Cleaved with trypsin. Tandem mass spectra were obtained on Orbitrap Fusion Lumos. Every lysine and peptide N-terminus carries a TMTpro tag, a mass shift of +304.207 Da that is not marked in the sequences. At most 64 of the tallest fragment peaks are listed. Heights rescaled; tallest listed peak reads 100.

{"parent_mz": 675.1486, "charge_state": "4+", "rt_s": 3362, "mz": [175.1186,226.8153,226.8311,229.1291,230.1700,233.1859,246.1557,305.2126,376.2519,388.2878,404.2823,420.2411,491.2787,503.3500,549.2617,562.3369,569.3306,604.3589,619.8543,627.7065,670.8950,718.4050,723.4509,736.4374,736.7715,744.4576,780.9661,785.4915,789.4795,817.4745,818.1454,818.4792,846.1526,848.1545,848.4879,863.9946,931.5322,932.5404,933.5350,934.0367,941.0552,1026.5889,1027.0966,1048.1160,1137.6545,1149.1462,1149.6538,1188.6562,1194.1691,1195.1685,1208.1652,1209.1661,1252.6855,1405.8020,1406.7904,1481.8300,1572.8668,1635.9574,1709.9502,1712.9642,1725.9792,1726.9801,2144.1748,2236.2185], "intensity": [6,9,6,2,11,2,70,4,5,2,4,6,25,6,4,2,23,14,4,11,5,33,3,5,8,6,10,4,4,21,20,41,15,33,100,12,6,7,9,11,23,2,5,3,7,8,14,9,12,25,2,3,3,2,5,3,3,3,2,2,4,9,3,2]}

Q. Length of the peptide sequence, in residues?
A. Residues: 17.

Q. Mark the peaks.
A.
ion	m/z
y1	175.1186
y2-NH3	229.1291
y2	246.1557
intact tag	305.2126
b1	376.2519
b2	491.2787
y5	549.2617
y10 3+	562.3369
y8 2+	569.3306
b3	604.3589
y12 3+	627.7065
prec-NH3 4+	670.8950
b4	718.4050
b8 2+	723.4509
y15 3+	736.4374
y15 3+ iso1	736.7715
internal PVKD	744.4576
b9 2+	780.9661
a5	789.4795
b5	817.4745
b15 3+	818.1454
b15 3+ iso1	818.4792
y12-NH3 2+	932.5404
y12 2+	941.0552
y8	1137.6545
y9	1252.6855

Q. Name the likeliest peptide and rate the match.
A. ADLNVPVKDGKVTSDAR
Estimated confidence: 99%

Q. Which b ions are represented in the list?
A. b1, b2, b3, b4, b5, b8, b9 and b15.

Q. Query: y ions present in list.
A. y1, y2, y5, y8, y9, y10, y12 and y15.

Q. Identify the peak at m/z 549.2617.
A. The ion at m/z 549.2617 is y5, corresponding to the last 5 residues (TSDAR), charge 1+.

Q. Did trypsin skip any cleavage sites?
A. 2 in total, after K8 and K11.